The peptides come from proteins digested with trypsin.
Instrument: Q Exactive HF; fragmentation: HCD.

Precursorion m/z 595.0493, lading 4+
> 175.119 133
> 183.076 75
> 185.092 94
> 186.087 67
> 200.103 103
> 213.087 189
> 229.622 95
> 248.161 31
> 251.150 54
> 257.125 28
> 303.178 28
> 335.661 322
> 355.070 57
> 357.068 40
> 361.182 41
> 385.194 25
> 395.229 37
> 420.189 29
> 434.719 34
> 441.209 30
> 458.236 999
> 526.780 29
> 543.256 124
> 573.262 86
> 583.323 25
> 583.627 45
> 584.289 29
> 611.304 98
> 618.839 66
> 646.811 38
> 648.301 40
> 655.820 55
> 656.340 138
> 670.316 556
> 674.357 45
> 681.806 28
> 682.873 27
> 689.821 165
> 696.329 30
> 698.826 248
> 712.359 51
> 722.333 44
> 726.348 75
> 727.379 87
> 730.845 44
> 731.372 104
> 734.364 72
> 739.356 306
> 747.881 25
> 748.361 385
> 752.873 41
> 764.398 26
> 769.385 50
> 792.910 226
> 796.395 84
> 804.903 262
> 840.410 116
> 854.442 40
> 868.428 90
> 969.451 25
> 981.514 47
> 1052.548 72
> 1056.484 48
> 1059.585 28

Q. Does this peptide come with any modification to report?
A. Negative.

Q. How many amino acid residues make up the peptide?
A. 21 amino acid residues.

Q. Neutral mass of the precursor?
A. Mass (neutral) 2376.168 Da, computed as (m/z − 1.00728) × 4.

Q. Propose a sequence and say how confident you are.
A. NADQTTEHLRETVIVPDPADR, 0.99

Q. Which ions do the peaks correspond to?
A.
175.119  y1
185.092  PD-CO internal
186.087  b2
213.087  PD internal
229.622  y4++
335.661  y6++
361.182  y3
385.194  y7++
441.209  y4-NH3
458.236  y4
573.262  y5
648.301  b11++
670.316  y6
689.821  b12-H2O++
698.826  b12++
731.372  y19+++
739.356  b13-H2O++
748.361  b13++
769.385  y7
796.395  b14-NH3++
804.903  b14++
854.442  b15++
Probably co-isolated: HLYEIASETQSEFTK (3+, m/z 594.96): y2 248.161, b2 251.150, y3 395.229, b4 543.256, y5 611.304, b5 656.340, b6 727.379, y7 840.410, y8 969.451, y9 1056.484